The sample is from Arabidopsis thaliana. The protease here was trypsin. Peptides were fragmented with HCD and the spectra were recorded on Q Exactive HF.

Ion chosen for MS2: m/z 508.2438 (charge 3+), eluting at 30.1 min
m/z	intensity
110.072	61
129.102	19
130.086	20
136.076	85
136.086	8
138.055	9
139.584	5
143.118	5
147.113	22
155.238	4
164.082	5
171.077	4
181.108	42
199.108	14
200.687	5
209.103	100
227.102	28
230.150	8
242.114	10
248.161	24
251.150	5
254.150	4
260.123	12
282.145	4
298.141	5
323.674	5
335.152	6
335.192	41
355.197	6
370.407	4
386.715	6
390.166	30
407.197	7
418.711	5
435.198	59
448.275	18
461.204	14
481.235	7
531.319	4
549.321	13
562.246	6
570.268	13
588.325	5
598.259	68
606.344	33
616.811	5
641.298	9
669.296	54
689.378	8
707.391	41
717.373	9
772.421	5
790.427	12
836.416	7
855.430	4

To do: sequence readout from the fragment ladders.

Precursor: m/z 508.2438; charge: 3+; neutral mass: 1521.710 Da.

From the C-terminus, the y series, with water plus one proton (19.018) as its origin:
y1 147.113: +128.095 = K
y2 248.161: +101.048 = T
y3 335.192: +87.031 = S
y4 448.275: +113.083 = L/I
y5 549.321: +101.046 = T
y6 606.344: +57.023 = G
y7 707.391: +101.047 = T
Intact peptide (MH+) less the final y ion: 815.33 = an unread stretch

In the b series, reading runs from the N-terminus and begins at a proton (1.007):
b2 209.103: +208.096 = a gap consistent with A + H
b4 435.198: +226.095 = a gap consistent with E + P
b5 598.259: +163.061 = Y
b6 669.296: +71.037 = A

Across the two ladders, b 669.296 to the complement of y 707.391: 147.04 = M(+15.99)

Putting the steps together: <gap 208.096><gap 226.095>YAM(ox)TGTLSTK. This is not a full sequence. L stands for leucine or isoleucine, which have the same mass.

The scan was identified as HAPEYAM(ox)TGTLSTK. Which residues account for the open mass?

HA weighs 208.096, for the gap of 208.096.
PE weighs 226.095, for the gap of 226.095.
The whole peptide comes to 1521.713 Da, against 1521.710 measured.

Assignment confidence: high
Ions assigned: 110.072 is imm(H) | 129.102 is y1-18 | 130.086 is y1-17 | 136.076 is imm(Y) | 147.113 is y1 | 181.108 is a2 | 199.108 is internal PE-28 | 209.103 is b2 | 227.102 is internal PE | 230.150 is y2-18 | 242.114 is internal TGT-18 | 248.161 is y2 | 260.123 is internal TGT | 298.141 is internal APE | 335.152 is b6^2+ | 335.192 is y3 | 390.166 is internal PEY | 418.711 is y8-18^2+ | 435.198 is b4 | 448.275 is y4 | 461.204 is internal APEY | 549.321 is y5 | 570.268 is a5 | 598.259 is b5 | 606.344 is y6 | 641.298 is a6 | 669.296 is b6 | 689.378 is y7-18 | 707.391 is y7 | 790.427 is y8-64 | 836.416 is y8-18